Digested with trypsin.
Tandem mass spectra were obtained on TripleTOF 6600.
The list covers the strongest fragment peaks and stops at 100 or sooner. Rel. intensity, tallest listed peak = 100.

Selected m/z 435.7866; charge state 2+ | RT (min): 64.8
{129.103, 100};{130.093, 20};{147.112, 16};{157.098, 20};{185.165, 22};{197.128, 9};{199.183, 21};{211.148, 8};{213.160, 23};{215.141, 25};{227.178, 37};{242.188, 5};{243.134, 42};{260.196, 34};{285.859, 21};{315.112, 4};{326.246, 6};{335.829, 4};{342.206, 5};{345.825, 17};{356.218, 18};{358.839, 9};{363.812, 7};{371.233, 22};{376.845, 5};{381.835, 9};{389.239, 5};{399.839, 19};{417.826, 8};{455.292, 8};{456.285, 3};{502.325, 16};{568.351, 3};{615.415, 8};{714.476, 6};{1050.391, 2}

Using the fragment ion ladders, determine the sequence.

The neutral mass of the precursor (m/z 435.7866, 2+) is 869.559 Da.

y ladder (C-terminus first), start = water + proton (19.018):
y1 147.112: +128.094 = K
y2 260.196: +113.084 = L/I
y3 389.239: +129.043 = E
y4 502.325: +113.086 = L/I
y5 615.415: +113.090 = L/I
y6 714.476: +99.061 = V
Step from the last y ion to MH+: 156.09 = possibly R, or G + V (order not shown)

Together the steps give <gap 156.09>VLLELK, with each open stretch written as its mass. Mass does not tell L from I, so L stands for either.

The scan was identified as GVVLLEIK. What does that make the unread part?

GV accounts for the 156.09 gap (calc. 156.090).
The peptide's calculated mass is 869.559 Da.

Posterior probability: 0.99
Fragment ions: a2 at 129.103, y1 at 147.112, b2 at 157.098, y2-H2O at 242.188, y2 at 260.196, int(VLL) at 326.246, int(LLE) at 356.218, y3-H2O at 371.233, y3 at 389.239, y4 at 502.325, y5 at 615.415, y6 at 714.476